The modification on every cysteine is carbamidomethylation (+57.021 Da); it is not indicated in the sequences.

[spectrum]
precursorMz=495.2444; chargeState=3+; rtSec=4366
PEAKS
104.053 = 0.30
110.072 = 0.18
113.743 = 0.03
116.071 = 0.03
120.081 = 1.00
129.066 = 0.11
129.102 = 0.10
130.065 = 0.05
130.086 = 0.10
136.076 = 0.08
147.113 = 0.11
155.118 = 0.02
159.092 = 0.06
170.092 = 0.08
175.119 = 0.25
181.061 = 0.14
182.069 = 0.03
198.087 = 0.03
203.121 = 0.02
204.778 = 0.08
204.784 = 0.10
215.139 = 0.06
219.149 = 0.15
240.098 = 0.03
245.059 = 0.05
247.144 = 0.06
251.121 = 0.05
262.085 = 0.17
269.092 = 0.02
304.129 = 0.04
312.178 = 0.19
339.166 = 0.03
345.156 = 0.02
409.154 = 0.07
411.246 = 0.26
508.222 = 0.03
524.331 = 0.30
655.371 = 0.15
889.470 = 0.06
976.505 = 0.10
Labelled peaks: 175.119 y1 +R, 312.178 y2 +H, 411.246 y3 +V, 524.331 y4 +L, 655.371 y5 +M, 889.470 y7 +SF, 976.505 y8 +S, 262.085 b2 +NM[+15.9949], 409.154 b3 +F, 508.222 b4 +V, 198.087 b2-CH4SO, 245.059 b2-NH3, 345.156 b3-CH4SO, 219.149 FV-CO internal, 247.144 FV internal, 104.053 imm(M), 110.072 imm(H), 120.081 imm(F)
Proposed peptide: NM[+15.9949]FVSSFMLVHR - almost certain, 99%
Chemical formula: C66H102N18O17S2
Mass error: +0.1 ppm
Explained intensity: 71%
Cleavages seen: 9 of 11
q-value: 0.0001
Neutral mass: 1482.711 Da

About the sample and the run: Protein digestion was performed with trypsin. Source instrument: Q Exactive.